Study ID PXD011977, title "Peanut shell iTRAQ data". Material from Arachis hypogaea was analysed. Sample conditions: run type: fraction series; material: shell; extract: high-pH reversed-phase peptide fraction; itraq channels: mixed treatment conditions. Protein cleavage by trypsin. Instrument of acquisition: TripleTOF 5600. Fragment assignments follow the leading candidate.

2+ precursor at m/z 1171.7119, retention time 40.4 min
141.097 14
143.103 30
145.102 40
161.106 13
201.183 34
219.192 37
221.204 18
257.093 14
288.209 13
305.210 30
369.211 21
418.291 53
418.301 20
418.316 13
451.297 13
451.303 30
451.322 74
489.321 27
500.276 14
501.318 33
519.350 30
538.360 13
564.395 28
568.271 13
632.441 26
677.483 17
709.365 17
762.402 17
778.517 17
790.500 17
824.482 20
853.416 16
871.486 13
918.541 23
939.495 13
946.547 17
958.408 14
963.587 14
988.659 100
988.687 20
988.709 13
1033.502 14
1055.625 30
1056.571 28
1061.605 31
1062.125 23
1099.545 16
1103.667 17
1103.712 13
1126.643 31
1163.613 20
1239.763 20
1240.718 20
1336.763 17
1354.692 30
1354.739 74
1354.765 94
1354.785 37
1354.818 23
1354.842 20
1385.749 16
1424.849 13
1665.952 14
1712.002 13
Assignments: 451.322: y1 | 564.395: y2 | 677.483: y3 | 778.517: y4 | 988.659: y6 | 1103.712: y7 | 1424.849: y10 | 418.301: b1 | 519.350: b2 | 632.441: b3 | 790.500: b5 | 918.541: b6 | 1055.625: b7 | 1126.643: b8 | 1239.763: b9 | 1354.765: b10 | 1665.952: b13 | 946.547: b15^2+ | 501.318: b2-H2O | 1336.763: b10-H2O | 824.482: b13-H2O^2+ | 538.360: int. PLTLI | 305.210: cleaved tag
Call: [+304.2054]-LTIGTQHALDPLTLIK[+304.2054]
Probability: 99%
Modified residues: an iTRAQ 8-plex tag on the N-terminus and an iTRAQ 8-plex tag on K16
Calculated monoisotopic mass: 2341.4194 Da
Mass error: -4.3 ppm
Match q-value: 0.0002
Measured neutral mass: 2341.409 Da